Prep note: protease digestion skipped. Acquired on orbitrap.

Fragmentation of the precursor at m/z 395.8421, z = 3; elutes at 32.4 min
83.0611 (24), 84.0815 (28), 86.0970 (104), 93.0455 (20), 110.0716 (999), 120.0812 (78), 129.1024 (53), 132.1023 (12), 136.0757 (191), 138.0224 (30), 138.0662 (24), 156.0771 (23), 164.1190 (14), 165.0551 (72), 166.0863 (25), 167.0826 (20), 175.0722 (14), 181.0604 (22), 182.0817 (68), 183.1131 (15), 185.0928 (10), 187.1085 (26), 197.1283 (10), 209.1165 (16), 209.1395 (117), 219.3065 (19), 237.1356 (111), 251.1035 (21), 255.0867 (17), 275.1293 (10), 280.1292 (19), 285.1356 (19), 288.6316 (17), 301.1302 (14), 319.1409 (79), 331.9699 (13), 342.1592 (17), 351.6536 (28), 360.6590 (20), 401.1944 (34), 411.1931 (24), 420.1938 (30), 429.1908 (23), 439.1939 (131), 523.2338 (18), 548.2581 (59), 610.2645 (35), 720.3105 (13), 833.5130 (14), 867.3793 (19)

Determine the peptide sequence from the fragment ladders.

Converting the precursor at m/z 395.8421 (3+) to neutral mass gives 1184.504 Da.

y fragments, read from the C-terminus, starting with one water and one proton (19.018):
y1 182.0817: +163.0639 = Y
y2 319.1409: +137.0592 = H
y4 523.2338: +204.0929 = perhaps F + G (order unknown)
y5 610.2645: +87.0307 = S
Gap between the last y ion and the whole peptide (MH+): 575.25 = an unresolved gap

Starting from a proton (1.007), the b series reads from the N-terminus:
b2 237.1356: +236.1283 = perhaps H + V (order unknown)
b4 439.1939: +202.0583 = perhaps A + M, or C + V, or D + S (order unknown)
b 720.3105: +281.1166 = an unresolved gap
b 867.3793: +147.0688 = F
MH+ minus water minus the last b ion: 300.12 = perhaps H + Y, or N + W (order unknown)

Across the two ladders, b 439.1939 to the complement of y 610.2645: 137.06 = H
Across the two ladders, b 720.3105 to the complement of y 523.2338: 57.03 = G

Partial sequence: [gap 236.1283][gap 202.0583]HSGFHY.

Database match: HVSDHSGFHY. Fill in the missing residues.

Gap 236.1283 -> HV (236.127)
Gap 202.0583 -> SD (202.059)
Calculated mass 1184.500 Da; observed 1184.504 Da.

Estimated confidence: almost certain, 99%
Peak labels: y1+ at 182.0817, y2+ at 319.1409, y4+ at 523.2338, y5+ at 610.2645, b2+ at 237.1356, b4+ at 439.1939, b5++ at 288.6316, b7+ at 720.3105, b7++ at 360.6590, b8+ at 867.3793, y2-H2O+ at 301.1302, b7-H2O++ at 351.6536, a2+ at 209.1395, internal VS at 187.1085, internal FH at 285.1356, internal GFH at 342.1592, internal HSGF at 429.1908, immonium H at 110.0716, immonium F at 120.0812, immonium Y at 136.0757